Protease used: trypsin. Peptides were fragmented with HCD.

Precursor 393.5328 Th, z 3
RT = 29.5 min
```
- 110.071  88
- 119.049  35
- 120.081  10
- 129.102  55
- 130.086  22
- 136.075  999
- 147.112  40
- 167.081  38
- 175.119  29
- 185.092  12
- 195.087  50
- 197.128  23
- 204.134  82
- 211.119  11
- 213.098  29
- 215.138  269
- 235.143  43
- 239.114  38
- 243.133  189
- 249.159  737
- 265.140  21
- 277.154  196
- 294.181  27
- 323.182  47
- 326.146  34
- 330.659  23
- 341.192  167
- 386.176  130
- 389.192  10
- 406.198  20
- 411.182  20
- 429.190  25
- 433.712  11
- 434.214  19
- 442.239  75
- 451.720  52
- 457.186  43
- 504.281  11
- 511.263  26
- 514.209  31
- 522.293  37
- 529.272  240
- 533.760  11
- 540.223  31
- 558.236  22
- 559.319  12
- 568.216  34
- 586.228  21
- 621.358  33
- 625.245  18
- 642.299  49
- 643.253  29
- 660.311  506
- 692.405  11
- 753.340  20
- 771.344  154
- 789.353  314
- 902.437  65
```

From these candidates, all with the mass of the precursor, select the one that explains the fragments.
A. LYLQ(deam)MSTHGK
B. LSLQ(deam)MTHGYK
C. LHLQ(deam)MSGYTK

The answer is A. Matched b and y ions per candidate: 12 for A, 1 for B and 1 for C.

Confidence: secure
Annotated peaks:
* 110.071 = imm. H
* 129.102 = y(1)-H2O
* 130.086 = y(1)-NH3
* 136.075 = imm. Y
* 147.112 = y(1)
* 195.087 = internal HG
* 204.134 = y(2)
* 211.119 = internal TH-CO
* 215.138 = internal LQ(deam)-CO
* 239.114 = internal TH
* 243.133 = internal LQ(deam)
* 249.159 = a(2)
* 265.140 = y(5)++
* 277.154 = b(2)
* 323.182 = y(3)-H2O
* 326.146 = internal STH
* 330.659 = y(6)++
* 341.192 = y(3)
* 386.176 = y(7)-H2O++
* 406.198 = internal YLQ(deam)
* 442.239 = y(4)
* 451.720 = y(8)++
* 457.186 = internal MSTH
* 511.263 = y(5)-H2O
* 529.272 = y(5)
* 642.299 = y(6)-H2O
* 660.311 = y(6)
* 771.344 = y(7)-H2O
* 789.353 = y(7)
* 902.437 = y(8)